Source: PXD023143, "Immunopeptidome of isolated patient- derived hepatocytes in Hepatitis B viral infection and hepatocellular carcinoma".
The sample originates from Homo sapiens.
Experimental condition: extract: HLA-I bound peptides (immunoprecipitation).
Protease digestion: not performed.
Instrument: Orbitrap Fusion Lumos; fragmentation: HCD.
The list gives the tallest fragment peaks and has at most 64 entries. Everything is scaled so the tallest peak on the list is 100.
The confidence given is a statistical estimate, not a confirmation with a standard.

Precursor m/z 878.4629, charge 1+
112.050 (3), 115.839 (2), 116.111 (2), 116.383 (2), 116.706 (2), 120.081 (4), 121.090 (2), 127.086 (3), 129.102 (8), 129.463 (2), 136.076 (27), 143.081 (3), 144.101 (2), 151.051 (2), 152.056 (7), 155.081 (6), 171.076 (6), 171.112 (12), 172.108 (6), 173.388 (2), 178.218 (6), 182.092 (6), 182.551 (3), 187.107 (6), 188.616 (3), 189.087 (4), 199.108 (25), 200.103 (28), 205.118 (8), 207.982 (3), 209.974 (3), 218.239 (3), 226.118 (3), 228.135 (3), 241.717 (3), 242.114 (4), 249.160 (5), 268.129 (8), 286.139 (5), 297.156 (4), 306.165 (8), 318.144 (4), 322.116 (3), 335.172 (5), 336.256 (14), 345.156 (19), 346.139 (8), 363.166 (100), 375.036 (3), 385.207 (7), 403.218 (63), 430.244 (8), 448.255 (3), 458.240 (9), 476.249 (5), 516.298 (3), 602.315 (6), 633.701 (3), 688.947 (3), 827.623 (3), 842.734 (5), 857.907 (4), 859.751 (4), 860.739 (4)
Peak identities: 205.118: y2 +SV, 306.165: y3 +T, 403.218: y4 +P, 516.298: y5 +I, 200.103: b2 +QA, 363.166: b3 +Y, 476.249: b4 +I, 187.107: y2-18, 385.207: y4-18, 458.240: b4-18, 172.108: a2, 335.172: a3, 448.255: a4, 171.076: int TS-18, 171.112: int PT-28, 189.087: int TS, 199.108: int PT, 268.129: int PTS-18, 286.139: int PTS, 136.076: Y immonium
Leading candidate: QAYIPTSV (confidence 99%)
Elemental formula: C40H63N9O13
Monoisotopic mass: 877.4545 Da
Mass error: +1.2 ppm
Share of listed intensity explained: 64%
Protein match: Homeodomain-interacting protein kinase 3 (HIPK3, Q9H422)
Protein positions: 1078-1085
Organism: Homo sapiens
Precursor neutral mass: 877.456 Da
Residues whose order the peaks leave open: Q1-A2, S7-V8